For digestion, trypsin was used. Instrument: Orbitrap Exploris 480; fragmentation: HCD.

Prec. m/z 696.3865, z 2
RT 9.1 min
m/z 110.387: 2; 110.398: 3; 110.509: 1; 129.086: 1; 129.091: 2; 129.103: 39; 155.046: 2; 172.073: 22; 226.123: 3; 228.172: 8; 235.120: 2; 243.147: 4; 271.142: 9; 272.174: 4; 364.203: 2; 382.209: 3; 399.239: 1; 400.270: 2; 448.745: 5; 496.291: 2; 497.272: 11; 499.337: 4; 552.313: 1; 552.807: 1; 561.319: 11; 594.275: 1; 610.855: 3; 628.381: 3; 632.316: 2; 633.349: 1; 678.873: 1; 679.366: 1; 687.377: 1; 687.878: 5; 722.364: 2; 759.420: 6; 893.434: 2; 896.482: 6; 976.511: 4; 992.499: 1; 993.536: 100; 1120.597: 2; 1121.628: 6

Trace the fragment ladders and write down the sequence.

The precursor m/z of 696.3865 at charge 2+ translates to a neutral mass of 1390.758 Da.

Reading the y ions from the C-terminus, with water plus a proton (19.018) as the start:
y2 272.174: +253.156 = a gap consistent with P + R
y3 400.270: +128.096 = K
y4 499.337: +99.067 = V
y5 628.381: +129.044 = E
y6 759.420: +131.039 = M
y7 896.482: +137.062 = H
y8 993.536: +97.054 = P
y9 1121.628: +128.092 = K
Beyond the last y ion, up to the whole peptide (MH+): 270.14 = a gap consistent with N + R

Stepping through the b ions from the N-terminus, beginning from a proton (1.007):
b2 172.073: +171.066 = a gap consistent with G + N
b3 271.142: +99.069 = V
b4 399.239: +128.097 = K
b5 496.291: +97.052 = P
b6 633.349: +137.058 = H
b8 893.434: +260.085 = a gap consistent with E + M
b9 992.499: +99.065 = V
b10 1120.597: +128.098 = K
Gap between the last b ion and the whole peptide (MH+, less water): 253.16 = a gap consistent with P + R

Putting the steps together: [171.066 Da]VKPHMEVK[253.156 Da]. This is not a full sequence.

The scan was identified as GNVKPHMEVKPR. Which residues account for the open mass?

GN accounts for the 171.066 gap (calc. 171.064).
PR accounts for the 253.156 gap (calc. 253.154).
Whole peptide: calculated 1390.750 Da, measured 1390.758.

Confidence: almost certain, 99%
Peak labels: b_2-NH3 (155.046); b_2 (172.073); internal-VK (228.172); internal-PH (235.120); a_3 (243.147); b_3 (271.142); y_2 (272.174); b_4-NH3 (382.209); b_4 (399.239); y_3 (400.270); y_7^2 (448.745); b_5 (496.291); y_8^2 (497.272); y_4 (499.337); y_9-H2O^2 (552.313); y_9-NH3^2 (552.807); y_9^2 (561.319); internal-PHMEV (594.275); y_10^2 (610.855); y_5 (628.381); b_6 (633.349); prec-H2O^2 (687.377); prec-NH3^2 (687.878); y_6 (759.420); b_8 (893.434); y_7 (896.482); y_8-NH3 (976.511); b_9 (992.499); y_8 (993.536); b_10 (1120.597); y_9 (1121.628)